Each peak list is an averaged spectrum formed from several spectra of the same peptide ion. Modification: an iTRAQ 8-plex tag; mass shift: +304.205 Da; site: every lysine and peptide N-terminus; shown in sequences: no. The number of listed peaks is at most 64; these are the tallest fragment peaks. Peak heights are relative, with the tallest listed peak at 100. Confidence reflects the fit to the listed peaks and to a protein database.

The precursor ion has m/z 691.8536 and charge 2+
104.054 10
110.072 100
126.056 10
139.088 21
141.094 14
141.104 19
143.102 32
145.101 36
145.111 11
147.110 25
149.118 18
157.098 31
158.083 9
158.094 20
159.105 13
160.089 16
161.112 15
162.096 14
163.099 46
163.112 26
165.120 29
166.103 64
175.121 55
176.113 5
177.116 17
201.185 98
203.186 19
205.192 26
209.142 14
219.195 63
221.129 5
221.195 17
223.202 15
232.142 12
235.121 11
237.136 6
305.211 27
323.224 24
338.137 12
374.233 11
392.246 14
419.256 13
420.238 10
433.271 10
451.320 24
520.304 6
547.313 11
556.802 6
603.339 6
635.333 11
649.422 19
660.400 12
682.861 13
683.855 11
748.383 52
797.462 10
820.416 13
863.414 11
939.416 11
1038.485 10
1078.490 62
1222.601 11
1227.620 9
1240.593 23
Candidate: SQN[+0.9840]GGAMSLGR
Assignment confidence: 99%
Could also be: none
PTMs: deamidation on N3
Explained intensity: 18%
Bond coverage: 7 of 10
Organism: Escherichia coli
Matched peaks: y1 at 175.121; y2 at 232.142; y8 at 748.383; y9 at 863.414; b1 at 392.246; b2 at 520.304; b3 at 635.333; b6 at 820.416; b8 at 1038.485; y1-NH3 at 158.094; prec-H2O 2+ at 682.861; immonium M at 104.054; cleaved tag at 305.211

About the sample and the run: The sample material stems from Escherichia coli. Fragmentation = HCD.